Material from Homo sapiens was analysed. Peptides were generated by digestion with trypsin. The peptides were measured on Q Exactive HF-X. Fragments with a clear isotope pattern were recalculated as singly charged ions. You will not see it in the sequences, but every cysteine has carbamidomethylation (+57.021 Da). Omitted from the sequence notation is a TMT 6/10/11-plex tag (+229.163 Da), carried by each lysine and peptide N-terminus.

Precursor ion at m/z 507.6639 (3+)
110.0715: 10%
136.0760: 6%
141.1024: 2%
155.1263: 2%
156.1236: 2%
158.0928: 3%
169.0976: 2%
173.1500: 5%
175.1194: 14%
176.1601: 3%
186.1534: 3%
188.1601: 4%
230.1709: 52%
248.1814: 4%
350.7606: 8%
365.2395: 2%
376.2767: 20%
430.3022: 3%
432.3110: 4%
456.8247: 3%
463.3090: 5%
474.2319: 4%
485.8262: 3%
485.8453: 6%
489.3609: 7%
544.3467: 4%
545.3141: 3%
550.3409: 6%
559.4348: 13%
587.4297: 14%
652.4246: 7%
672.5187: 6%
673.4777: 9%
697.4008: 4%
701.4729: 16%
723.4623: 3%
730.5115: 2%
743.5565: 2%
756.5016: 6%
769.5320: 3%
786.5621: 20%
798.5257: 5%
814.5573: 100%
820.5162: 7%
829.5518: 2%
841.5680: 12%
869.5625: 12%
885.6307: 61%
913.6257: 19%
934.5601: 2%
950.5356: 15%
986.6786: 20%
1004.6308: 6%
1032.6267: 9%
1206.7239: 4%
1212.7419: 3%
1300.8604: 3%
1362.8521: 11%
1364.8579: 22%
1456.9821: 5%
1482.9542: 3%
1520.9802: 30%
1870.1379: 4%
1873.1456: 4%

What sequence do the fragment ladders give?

The precursor at m/z 507.6639 with charge 3+ has a neutral mass of 1519.970 Da.

y-ion series, C-terminus onward, starting at 19.018 (water plus a proton):
y1 376.2767: +357.2589 = K(+229.16)
y2 489.3609: +113.0842 = L/I
y3 652.4246: +163.0637 = Y
y4 723.4623: +71.0377 = A
y5 820.5162: +97.0539 = P
y6 934.5601: +114.0439 = N
Subtracting the last y ion from MH+: 586.42 = K(+229.16) with the terminal +229.16

b series read N-terminus first; origin at a proton (1.007):
b1 587.4297: +586.4224 = K(+229.16) with the terminal +229.16
b2 701.4729: +114.0432 = N
b3 798.5257: +97.0528 = P
b4 869.5625: +71.0368 = A
b5 1032.6267: +163.0642 = Y
From: last b ion; to: whole peptide (MH+ - H2O); difference: 470.34 = a gap that fits K(+229.16) + L/I (order open)

With a calculated mass of 1519.969 Da, KNPAYLK is the matched peptide. Note that the steps do not separate L from I.

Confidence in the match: secure
Assigned peaks: 376.2767 -> y1 +K, 489.3609 -> y2 +L, 652.4246 -> y3 +Y, 723.4623 -> y4 +A, 820.5162 -> y5 +P, 934.5601 -> y6 +N, 587.4297 -> b1 +K, 701.4729 -> b2 +N, 798.5257 -> b3 +P, 869.5625 -> b4 +A, 1032.6267 -> b5 +Y, 559.4348 -> a1, 673.4777 -> a2, 841.5680 -> a4, 1004.6308 -> a5, 1520.9802 -> precursor, 136.0760 -> immonium Y, 230.1709 -> intact tag